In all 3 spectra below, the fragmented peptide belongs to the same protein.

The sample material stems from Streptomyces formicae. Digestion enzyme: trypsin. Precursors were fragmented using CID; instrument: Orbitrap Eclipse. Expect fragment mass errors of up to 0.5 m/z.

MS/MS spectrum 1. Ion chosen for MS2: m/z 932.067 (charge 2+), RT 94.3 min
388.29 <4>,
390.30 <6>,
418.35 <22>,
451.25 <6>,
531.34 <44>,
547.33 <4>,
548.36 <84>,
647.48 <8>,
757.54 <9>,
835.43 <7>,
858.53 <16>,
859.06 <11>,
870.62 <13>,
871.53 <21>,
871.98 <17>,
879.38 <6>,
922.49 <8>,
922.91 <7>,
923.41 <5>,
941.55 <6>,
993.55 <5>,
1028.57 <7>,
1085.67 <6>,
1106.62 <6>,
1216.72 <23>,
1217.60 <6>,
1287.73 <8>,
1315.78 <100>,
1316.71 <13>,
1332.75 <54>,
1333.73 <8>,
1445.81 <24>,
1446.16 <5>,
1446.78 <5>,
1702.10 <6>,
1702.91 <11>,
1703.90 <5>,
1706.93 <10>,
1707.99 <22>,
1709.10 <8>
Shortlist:
* [+304.2071]-LLPELASGMVPK[+304.2071] | confident, 99%
Annotation: 1315.78 [b10] | 548.36 [y2] | 1332.75 [y10] | 531.34 [b2] | 1445.81 [y11] | 1216.72 [b9] | 418.35 [b1] | 1316.71 [b10 iso1] | 870.62 [b5] | 757.54 [b4] | 1333.73 [y10 iso1] | 922.49 [y6] | 647.48 [y3] | 1287.73 [a10] | 835.43 [y5] | 1028.57 [b7] | 941.55 [b6] | 1106.62 [y8] | 451.25 [y1] | 390.30 [a1] | 1085.67 [b8] | 993.55 [y7]

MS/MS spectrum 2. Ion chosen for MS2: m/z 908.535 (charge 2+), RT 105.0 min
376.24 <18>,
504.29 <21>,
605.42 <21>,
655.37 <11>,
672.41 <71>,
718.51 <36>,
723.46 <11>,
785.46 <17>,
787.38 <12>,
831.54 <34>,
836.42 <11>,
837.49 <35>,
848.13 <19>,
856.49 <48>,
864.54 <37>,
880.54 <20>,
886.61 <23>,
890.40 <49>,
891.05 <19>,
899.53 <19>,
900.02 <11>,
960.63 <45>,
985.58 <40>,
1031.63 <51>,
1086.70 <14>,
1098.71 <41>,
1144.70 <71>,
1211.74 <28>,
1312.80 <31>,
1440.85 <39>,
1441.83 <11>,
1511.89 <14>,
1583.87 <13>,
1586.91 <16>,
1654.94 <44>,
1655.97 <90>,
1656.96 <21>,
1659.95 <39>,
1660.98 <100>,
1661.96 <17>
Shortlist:
* [+304.2071]-AQTLIEALPWLTR | confident, 99%
Annotation: 672.41 [y5] | 1144.70 [b8] | 1031.63 [b7] | 856.49 [y7] | 960.63 [b6] | 1098.71 [y9] | 985.58 [y8] | 1440.85 [y12] | 718.51 [b4] | 831.54 [b5] | 1312.80 [y11] | 1211.74 [y10] | 605.42 [b3] | 504.29 [b2] | 899.53 [parent-H2O++] | 376.24 [b1] | 785.46 [y6] | 1441.83 [y12 iso1] | 655.37 [y5-NH3]

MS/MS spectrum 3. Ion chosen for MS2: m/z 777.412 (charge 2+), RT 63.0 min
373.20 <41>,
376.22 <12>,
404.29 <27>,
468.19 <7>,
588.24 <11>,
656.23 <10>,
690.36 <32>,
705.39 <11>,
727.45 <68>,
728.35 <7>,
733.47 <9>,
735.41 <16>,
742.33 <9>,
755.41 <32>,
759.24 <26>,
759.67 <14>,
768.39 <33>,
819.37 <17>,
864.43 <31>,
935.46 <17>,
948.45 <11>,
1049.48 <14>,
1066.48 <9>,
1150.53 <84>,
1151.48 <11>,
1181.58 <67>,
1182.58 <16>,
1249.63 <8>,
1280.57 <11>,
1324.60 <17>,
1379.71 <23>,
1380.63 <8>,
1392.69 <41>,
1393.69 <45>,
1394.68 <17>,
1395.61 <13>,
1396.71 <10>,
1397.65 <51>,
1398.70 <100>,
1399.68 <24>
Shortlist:
* [+304.2071]-VTTEEAMDVVR | confident, 99%
Annotation: 1150.53 [y10] | 1181.58 [b8] | 373.20 [y3] | 768.39 [parent-H2O++] | 690.36 [y6] | 864.43 [b5] | 404.29 [b1] | 1379.71 [b10] | 819.37 [y7] | 935.46 [b6] | 1182.58 [b8 iso1] | 735.41 [b4] | 1049.48 [y9] | 376.22 [a1] | 948.45 [y8] | 1280.57 [b9] | 588.24 [b3-H2O] | 1151.48 [y10 iso1] | 1066.48 [b7] | 1380.63 [b10 iso1]

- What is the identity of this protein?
  Acetylglutamate kinase (argB, A0A291Q448).

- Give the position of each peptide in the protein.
  AQTLIEALPWLTR (15-27), VTTEEAMDVVR (94-104), LLPELASGMVPK (243-254).

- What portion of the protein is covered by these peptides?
  36 of 306 residues; coverage 12%.